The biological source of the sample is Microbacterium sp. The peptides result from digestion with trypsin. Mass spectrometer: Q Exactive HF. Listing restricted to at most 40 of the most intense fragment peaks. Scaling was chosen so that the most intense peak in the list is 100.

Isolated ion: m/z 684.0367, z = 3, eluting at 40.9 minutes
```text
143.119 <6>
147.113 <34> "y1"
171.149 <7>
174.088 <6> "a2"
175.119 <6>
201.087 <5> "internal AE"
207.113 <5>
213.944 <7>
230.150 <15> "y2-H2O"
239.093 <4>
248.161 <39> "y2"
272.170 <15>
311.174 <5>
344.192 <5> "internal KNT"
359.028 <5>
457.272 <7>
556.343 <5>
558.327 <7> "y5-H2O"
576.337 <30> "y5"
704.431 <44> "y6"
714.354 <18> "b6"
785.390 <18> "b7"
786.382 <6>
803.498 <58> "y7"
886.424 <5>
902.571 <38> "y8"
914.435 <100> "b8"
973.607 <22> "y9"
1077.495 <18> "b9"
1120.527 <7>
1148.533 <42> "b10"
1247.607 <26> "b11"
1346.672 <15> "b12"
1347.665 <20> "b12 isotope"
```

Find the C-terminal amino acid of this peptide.
That is lysine (K).

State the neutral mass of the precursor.
With 1.00728 as the proton mass, (m/z − 1.00728) × 3 = 2049.088 Da.

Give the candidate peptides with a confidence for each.
NSIRQDAEYAVVKNTLTK, confident